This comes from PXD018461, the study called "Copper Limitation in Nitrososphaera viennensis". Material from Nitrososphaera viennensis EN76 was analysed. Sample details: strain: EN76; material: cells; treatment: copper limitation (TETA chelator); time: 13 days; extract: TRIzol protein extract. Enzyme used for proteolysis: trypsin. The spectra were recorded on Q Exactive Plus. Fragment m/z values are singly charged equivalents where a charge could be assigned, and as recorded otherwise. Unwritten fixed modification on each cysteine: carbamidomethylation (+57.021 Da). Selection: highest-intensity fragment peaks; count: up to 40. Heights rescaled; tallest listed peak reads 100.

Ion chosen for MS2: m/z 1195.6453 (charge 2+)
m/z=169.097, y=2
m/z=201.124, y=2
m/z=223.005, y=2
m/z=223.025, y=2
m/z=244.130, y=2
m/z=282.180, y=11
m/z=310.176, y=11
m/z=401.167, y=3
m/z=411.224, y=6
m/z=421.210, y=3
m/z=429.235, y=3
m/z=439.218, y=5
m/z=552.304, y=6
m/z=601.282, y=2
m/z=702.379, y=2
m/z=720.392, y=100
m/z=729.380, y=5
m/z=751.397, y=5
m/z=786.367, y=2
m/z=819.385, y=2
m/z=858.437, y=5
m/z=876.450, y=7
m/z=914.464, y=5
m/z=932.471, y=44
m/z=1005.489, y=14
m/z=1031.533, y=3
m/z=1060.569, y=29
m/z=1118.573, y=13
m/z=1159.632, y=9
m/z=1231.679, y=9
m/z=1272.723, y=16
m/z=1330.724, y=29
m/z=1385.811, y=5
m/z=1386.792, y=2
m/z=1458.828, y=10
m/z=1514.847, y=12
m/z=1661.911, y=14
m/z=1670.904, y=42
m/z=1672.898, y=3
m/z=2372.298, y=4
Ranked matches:
#1 LSVEGDKFELLVKPDPALEYK (0.99)
Modifications: none | Formula: C111H176N24O34 | Theoretical neutral mass: 2389.2781 Da | Precursor mass error: -0.8 ppm | Matched intensity: 93% | Cleavages seen: 14 of 20 | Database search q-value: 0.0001 | Protein's organism: Nitrososphaera viennensis | Order not fixed by the main ion series: L1-S2, V3-E4, G5-D6, P14-D15, P16-A17, Y20-K21
Ion assignments: 169.097: internal-PA | 201.124: b2 | 244.130: internal-DK | 282.180: b3-18 | 310.176: y2 | 401.167: internal-VEGD | 411.224: b4-18 | 421.210: y3-18 | 429.235: b4 | 439.218: y3 | 552.304: y4 | 601.282: b6 | 702.379: y6-18 | 720.392: y6 | 729.380: b7 | 858.437: b8-18 | 876.450: b8 | 914.464: y8-18 | 932.471: y8 | 1005.489: b9 | 1060.569: y9 | 1118.573: b10 | 1159.632: y10 | 1272.723: y11 | 1330.724: b12 | 1385.811: y12 | 1458.828: b13 | 1514.847: y13 | 1661.911: y14 | 1670.904: b15